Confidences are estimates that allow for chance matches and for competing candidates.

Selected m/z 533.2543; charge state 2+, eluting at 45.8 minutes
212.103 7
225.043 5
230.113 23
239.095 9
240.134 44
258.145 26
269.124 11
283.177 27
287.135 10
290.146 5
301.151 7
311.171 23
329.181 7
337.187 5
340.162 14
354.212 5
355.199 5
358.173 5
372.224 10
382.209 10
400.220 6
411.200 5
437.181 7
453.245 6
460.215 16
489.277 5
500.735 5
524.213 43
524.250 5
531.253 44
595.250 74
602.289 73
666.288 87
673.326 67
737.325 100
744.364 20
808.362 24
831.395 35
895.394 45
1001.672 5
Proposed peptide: GLSAAAASM[Oxidation]DR
ID confidence: 99%
Modifications: oxidation on M9
Chemical formula: C41H72N14O17S
Mass error: +1.9 ppm
Explained intensity: 88%
Source protein: Uridylate kinase (pyrH, P59003)
Organism: Chlorobaculum tepidum
Order not shown by the fragments: G1-L2, D10-R11
Interpreted peaks:
212.103 7 internal-SAA-H2O
225.043 5 none
230.113 23 internal-SAA
239.095 9 none
240.134 44 b3-H2O
258.145 26 b3
269.124 11 none
283.177 27 none
287.135 10 none
290.146 5 y2
301.151 7 internal-SAAA
311.171 23 b4-H2O
329.181 7 b4
337.187 5 none
340.162 14 none
354.212 5 none
355.199 5 none
358.173 5 none
372.224 10 a5
382.209 10 b5-H2O
400.220 6 b5
411.200 5 none
437.181 7 y3
453.245 6 b6-H2O
460.215 16 y4-CH4SO
489.277 5 none
500.735 5 none
524.213 43 y4
524.250 5 parent-H2O^2
531.253 44 y5-CH4SO
595.250 74 y5
602.289 73 y6-CH4SO
666.288 87 y6
673.326 67 y7-CH4SO
737.325 100 y7
744.364 20 y8-CH4SO
808.362 24 y8
831.395 35 y9-CH4SO
895.394 45 y9
1001.672 5 none

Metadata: This sample is of Chlorobaculum tepidum TLS origin. Experimental condition: material: whole cell lysate; time: 40 hours post incubation. Peptides were generated by digestion with trypsin. The technique used to fragment the peptides was HCD.